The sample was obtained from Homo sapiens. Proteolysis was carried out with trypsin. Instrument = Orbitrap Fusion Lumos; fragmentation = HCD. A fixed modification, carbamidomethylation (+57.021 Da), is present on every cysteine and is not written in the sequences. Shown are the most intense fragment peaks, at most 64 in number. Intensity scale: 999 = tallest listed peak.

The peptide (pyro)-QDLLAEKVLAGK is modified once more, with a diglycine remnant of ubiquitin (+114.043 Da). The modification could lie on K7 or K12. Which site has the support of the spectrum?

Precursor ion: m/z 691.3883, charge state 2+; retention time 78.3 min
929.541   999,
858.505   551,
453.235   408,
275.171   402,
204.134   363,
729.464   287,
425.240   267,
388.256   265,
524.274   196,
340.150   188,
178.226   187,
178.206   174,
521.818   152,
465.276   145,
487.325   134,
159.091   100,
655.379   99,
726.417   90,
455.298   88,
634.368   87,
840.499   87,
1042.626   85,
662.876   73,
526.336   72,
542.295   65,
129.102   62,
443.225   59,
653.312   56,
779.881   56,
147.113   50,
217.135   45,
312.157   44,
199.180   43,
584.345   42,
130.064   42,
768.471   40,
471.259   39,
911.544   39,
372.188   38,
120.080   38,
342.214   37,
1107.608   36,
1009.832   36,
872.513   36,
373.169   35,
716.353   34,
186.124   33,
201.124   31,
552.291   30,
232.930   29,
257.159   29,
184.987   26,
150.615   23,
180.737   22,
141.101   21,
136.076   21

Placement on K7 fits y2 at 204.134, y3 at 275.171 and y4 at 388.256; placement on K12 does not. (pyro)-QDLLAEK(gg)VLAGK, modified at K7.

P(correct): 99%
Marked peaks: y8 929.541; y7 858.505; b4 453.235; y3 275.171; y2 204.134; y6 729.464; a4 425.240; y4 388.256; b5 524.274; b3 340.150; y9^2 521.818; y8^2 465.276; y5 487.325; int. K(gg)VL 455.298; y7-H2O 840.499; y9 1042.626; int. K(gg)VLA 526.336; int. AEK(gg)V 542.295; y1-H2O 129.102; int. AEK(gg) 443.225; b6 653.312; y1 147.113; a3 312.157; int. EK(gg)V 471.259; int. EK(gg) 372.188; int. K(gg)V 342.214; b9 1107.608; y2-H2O 186.124; y3-H2O 257.159